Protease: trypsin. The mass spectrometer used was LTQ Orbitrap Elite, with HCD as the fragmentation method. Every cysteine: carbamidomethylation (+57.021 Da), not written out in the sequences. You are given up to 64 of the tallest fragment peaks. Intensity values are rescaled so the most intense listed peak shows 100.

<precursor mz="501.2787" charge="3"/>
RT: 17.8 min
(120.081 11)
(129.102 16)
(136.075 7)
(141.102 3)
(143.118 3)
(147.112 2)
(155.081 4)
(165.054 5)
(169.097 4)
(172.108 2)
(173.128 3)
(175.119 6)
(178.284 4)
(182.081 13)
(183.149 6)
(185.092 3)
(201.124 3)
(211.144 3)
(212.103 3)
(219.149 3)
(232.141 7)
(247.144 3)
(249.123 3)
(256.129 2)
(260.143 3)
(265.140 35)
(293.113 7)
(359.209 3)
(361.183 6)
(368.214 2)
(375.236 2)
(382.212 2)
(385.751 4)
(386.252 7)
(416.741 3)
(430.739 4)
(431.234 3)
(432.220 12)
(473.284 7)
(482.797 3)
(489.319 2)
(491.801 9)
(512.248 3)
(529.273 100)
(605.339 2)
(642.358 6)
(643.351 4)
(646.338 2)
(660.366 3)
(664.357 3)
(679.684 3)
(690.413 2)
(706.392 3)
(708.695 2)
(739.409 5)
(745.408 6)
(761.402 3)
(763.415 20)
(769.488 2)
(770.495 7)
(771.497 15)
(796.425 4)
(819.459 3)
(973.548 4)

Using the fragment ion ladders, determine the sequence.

The neutral mass is 1500.814 Da for the 3+ precursor at m/z 501.2787.

Starting from water plus a proton (19.018), the y series reads from the C-terminus:
y1 175.119: +156.101 = R
y2 232.141: +57.022 = G
y3 361.183: +129.042 = E
y4 432.220: +71.037 = A
y5 529.273: +97.053 = P
y6 642.358: +113.085 = L/I
y7 739.409: +97.051 = P
y8 796.425: +57.016 = G
Taking the last y ion from MH+ leaves 705.40 = a gap (residues unknown)

b ions: N-terminus first, starting mass one proton (1.007):
b2 260.143: +259.136 = possibly K + M (order not shown)
b3 359.209: +99.066 = V
b ion 706.392: +347.183 = a gap (residues unknown)
b ion 763.415: +57.023 = G
b ion 973.548: +210.133 = possibly L/I + P (order not shown)

Together the steps give <259.136>V<347.183>GPLPAEGR, with each open stretch written as its mass. Leu and Ile weigh the same, so both are written L.

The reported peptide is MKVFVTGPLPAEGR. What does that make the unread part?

- MK: calculated 259.135, observed 259.136
- FVT: calculated 347.185, observed 347.183
Its calculated mass is 1500.812 Da, and the precursor gives 1500.814.

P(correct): 98%
What each peak is: 175.119: y(1) | 232.141: y(2) | 361.183: y(3) | 432.220: y(4) | 529.273: y(5) | 265.140: y(5)²⁺ | 642.358: y(6) | 739.409: y(7) | 796.425: y(8) | 260.143: b(2) | 359.209: b(3) | 706.392: b(6) | 763.415: b(7) | 382.212: b(7)²⁺ | 430.739: b(8)²⁺ | 973.548: b(9) | 664.357: b(13)²⁺ | 512.248: y(5)-NH3 | 745.408: b(7)-H2O | 141.102: internal PA-CO | 155.081: internal GP | 169.097: internal PA | 173.128: internal VT-CO | 183.149: internal PL-CO | 201.124: internal VT | 211.144: internal PL | 219.149: internal VF-CO | 247.144: internal VF | 256.129: internal TGP | 120.081: Imm-F